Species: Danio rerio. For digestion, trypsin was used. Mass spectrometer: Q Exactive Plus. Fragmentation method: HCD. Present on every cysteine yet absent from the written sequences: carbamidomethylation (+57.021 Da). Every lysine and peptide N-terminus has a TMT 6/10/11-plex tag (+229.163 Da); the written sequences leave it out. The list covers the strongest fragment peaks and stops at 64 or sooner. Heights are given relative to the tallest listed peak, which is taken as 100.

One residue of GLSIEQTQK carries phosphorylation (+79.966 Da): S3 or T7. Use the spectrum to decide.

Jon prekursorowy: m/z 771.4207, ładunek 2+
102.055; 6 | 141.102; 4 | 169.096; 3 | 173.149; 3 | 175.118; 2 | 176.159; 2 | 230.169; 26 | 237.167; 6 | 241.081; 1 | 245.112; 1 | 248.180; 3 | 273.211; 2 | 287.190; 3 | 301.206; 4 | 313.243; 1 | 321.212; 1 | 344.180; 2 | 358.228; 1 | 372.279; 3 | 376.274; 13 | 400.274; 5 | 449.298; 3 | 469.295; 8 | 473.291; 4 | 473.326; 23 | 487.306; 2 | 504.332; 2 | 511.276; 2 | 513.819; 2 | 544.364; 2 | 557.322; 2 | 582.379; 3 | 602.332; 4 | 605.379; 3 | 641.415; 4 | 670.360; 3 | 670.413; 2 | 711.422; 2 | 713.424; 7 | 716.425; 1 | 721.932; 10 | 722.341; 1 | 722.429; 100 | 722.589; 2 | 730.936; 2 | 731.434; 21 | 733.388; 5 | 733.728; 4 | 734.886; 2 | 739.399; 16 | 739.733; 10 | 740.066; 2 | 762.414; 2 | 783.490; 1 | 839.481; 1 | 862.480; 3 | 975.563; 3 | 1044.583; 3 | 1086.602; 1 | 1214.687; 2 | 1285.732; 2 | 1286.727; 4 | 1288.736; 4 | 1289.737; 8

The ions y(3) at 605.379, y(5) at 862.480 and y(6) at 975.563 fit S3 and not T7. The modification is assigned to S3: GLS(ph)IEQTQK.

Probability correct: 0.99
Identified fragments:
* 102.055 = immonium E
* 230.169 = intact tag
* 287.190 = b(1)
* 372.279 = a(2)
* 376.274 = y(1)
* 400.274 = b(2)
* 469.295 = b(3)-H3PO4
* 487.306 = y(2)-NH3
* 504.332 = y(2)
* 582.379 = b(4)-H3PO4
* 605.379 = y(3)
* 711.422 = b(5)-H3PO4
* 722.429 = parent-H3PO4^2
* 762.414 = parent-H2O^2
* 839.481 = b(6)-H3PO4
* 862.480 = y(5)
* 975.563 = y(6)
* 1044.583 = y(7)-H3PO4